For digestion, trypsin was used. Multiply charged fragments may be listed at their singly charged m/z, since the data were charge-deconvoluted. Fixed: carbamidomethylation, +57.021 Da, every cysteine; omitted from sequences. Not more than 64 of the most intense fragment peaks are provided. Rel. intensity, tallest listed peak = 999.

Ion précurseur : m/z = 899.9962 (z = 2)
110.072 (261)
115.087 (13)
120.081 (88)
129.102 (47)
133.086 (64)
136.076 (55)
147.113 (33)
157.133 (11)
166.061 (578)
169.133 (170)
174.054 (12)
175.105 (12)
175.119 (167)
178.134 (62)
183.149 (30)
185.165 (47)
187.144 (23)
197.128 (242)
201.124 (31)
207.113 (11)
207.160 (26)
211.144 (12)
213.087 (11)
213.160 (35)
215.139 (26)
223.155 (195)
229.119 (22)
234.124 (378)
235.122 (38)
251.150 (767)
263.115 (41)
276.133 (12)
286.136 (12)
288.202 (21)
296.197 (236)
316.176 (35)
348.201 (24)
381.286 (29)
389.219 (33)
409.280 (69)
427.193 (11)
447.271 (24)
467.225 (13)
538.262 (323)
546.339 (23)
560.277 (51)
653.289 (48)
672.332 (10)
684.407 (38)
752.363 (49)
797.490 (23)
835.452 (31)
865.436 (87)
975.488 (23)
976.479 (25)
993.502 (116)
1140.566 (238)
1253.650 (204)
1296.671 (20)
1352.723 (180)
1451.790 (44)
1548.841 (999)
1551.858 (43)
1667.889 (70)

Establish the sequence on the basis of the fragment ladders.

The precursor sits at m/z 899.9962 with charge 2+, so the neutral mass is 1797.978 Da.

From a start of water plus a proton (19.018), the y ions read from the C-terminal end:
y1 175.119: +156.101 = R
y3 467.225: +292.106 = a gap that may be E + Y (this step gives no order)
y4 538.262: +71.037 = A
y5 653.289: +115.027 = D
y6 752.363: +99.074 = V
y7 865.436: +113.073 = L/I
y8 993.502: +128.066 = Q
y9 1140.566: +147.064 = F
y10 1253.650: +113.084 = L/I
y11 1352.723: +99.073 = V
y12 1451.790: +99.067 = V
y13 1548.841: +97.051 = P
End of the y ladder to MH+: 250.14 = a gap that may be H + L/I (this step gives no order)

Take a proton (1.007) as the start and read the b series from the N-terminus:
b2 251.150: +250.143 = a gap that may be H + L/I (this step gives no order)
b3 348.201: +97.051 = P
b4 447.271: +99.070 = V
b5 546.339: +99.068 = V

From these steps alone: <gap 250.143>PVVLFQLVDA<gap 292.106>R. L is written for L/I.

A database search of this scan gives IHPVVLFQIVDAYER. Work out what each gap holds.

250.143 = IH (calculated 250.143)
292.106 = YE (calculated 292.106)
Peptide mass: 1797.978 Da (calculated).

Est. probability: 99%
Peak identities:
110.072 imm. H
120.081 imm. F
136.076 imm. Y
169.133 internal-PV-CO
175.119 y1
185.165 internal-VL-CO
197.128 internal-PV
213.160 internal-VL
223.155 a2
251.150 b2
276.133 internal-FQ
296.197 internal-PVV
348.201 b3
389.219 internal-LFQ
409.280 internal-PVVL
447.271 b4
467.225 y3
538.262 y4
546.339 b5
653.289 y5
684.407 internal-PVVLFQ
752.363 y6
865.436 y7
975.488 y8-H2O
976.479 y8-NH3
993.502 y8
1140.566 y9
1253.650 y10
1352.723 y11
1451.790 y12
1548.841 y13
1667.889 y14-H2O